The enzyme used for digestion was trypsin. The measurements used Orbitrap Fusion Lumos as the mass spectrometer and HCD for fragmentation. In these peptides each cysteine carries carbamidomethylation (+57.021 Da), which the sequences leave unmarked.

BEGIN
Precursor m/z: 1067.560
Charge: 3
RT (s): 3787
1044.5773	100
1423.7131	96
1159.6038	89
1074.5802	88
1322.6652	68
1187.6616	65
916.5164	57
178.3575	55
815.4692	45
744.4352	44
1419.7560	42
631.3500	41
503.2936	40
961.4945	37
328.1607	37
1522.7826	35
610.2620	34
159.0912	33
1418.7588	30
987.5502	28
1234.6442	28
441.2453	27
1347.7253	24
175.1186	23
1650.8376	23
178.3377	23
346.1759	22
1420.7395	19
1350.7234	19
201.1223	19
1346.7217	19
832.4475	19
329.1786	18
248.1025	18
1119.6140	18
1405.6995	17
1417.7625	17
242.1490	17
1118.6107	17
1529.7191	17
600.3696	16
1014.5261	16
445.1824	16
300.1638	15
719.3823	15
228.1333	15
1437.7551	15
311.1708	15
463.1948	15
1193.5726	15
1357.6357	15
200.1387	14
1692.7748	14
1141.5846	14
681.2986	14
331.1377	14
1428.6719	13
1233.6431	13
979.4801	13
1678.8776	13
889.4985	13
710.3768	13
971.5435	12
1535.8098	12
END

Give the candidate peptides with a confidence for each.
* KVQLTFDEIIYSIQVTYDGATALQSQLR	good, 90%

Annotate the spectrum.
y1 at 175.1186, y4 at 503.2936, y5 at 631.3500, y6 at 744.4352, y7 at 815.4692, y8 at 916.5164, y9 at 987.5502, y10 at 1044.5773, y11 at 1159.6038, y12 at 1322.6652, y13 at 1423.7131, y14 at 1522.7826, y15 at 1650.8376, b7 at 832.4475, b8 at 961.4945, b9 at 1074.5802, b10 at 1187.6616, b11 at 1350.7234, b12 at 1437.7551, b12(2+) at 719.3823, y11-18 at 1141.5846, y13-18 at 1405.6995, b12-18 at 1419.7560, b12-17 at 1420.7395, b12-18(2+) at 710.3768, internal VQ-28 at 200.1387, internal SI at 201.1223, internal VQ at 228.1333, internal QL at 242.1490, internal SIQ-18 at 311.1708, internal SIQ at 329.1786

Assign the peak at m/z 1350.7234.
What appears at m/z 1350.7234 is b11, namely the first 11 residues (KVQLTFDEIIY), charge 1+.

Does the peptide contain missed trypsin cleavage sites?
No cut occurred after K1, so the count is 1.

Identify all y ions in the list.
y1, y4, y5, y6, y7, y8, y9, y10, y11, y12, y13, y14 and y15.

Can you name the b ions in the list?
b7, b8, b9, b10, b11 and b12.